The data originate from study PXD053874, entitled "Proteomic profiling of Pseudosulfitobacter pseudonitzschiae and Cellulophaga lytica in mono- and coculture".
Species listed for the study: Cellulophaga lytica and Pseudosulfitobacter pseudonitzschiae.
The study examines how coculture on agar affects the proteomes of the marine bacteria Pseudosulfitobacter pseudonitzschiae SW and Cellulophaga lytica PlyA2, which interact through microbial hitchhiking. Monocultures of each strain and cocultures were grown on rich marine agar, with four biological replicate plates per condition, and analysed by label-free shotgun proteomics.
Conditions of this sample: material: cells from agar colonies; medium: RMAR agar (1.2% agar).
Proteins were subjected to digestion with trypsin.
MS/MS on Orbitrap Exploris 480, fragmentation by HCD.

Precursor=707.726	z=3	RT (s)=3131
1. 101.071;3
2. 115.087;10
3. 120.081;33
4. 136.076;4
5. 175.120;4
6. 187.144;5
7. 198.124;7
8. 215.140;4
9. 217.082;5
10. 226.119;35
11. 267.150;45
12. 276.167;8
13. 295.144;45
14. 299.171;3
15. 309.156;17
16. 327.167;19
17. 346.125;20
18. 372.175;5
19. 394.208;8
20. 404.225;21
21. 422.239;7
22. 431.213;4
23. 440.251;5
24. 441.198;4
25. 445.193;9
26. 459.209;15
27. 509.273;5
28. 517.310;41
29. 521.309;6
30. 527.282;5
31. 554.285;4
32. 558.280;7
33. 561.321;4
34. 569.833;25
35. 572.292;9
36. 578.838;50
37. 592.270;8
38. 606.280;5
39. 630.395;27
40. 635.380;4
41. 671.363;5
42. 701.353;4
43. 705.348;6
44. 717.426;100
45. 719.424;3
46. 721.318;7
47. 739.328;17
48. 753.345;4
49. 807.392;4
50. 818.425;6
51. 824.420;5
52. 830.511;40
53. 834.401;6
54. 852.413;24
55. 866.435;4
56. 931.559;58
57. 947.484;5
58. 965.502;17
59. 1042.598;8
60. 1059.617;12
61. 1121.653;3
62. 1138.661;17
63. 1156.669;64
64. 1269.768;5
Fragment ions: 175.120 is y1+ +R | 276.167 is y2+ +T | 404.225 is y3+ +Q | 517.310 is y4+ +L | 630.395 is y5+ +L | 717.426 is y6+ +S | 830.511 is y7+ +L | 931.559 is y8+ +T | 1059.617 is y9+ +Q | 1156.669 is y10+ +P | 578.838 is y10++ | 635.380 is y11++ +L | 295.144 is b2+ +FF | 739.328 is b6+ | 852.413 is b7+ +I | 965.502 is b8+ +L | 1042.598 is y9-NH3+ | 521.309 is y9-H2O++ | 1138.661 is y10-H2O+ | 569.833 is y10-H2O++ | 721.318 is b6-H2O+ | 834.401 is b7-H2O+ | 947.484 is b8-H2O+ | 267.150 is a2+ | 824.420 is a7+ | 187.144 is int(TL-CO) | 198.124 is int(PQ-CO) | 215.140 is int(TL) | 217.082 is int(SE) | 226.119 is int(PQ) | 309.156 is int(PQT-H2O) | 327.167 is int(PQT) | 346.125 is int(SEE) | 372.175 is int(EEI) | 440.251 is int(LPQT) | 445.193 is int(VSEE) | 459.209 is int(SEEI) | 527.282 is int(PQTLS) | 101.071 is Imm-Q | 120.081 is Imm-F
Peptide candidates:
1. FFVSEEILPQTLSLLQTR - 0.99
Modifications: none
Theoretical neutral mass: 2120.1518 Da
Share of listed intensity explained: 87%
Protein: Glycine dehydrogenase (decarboxylating) (gcvP, F0RED0)
Taxon: Cellulophaga lytica
Neutral mass: 2120.156 Da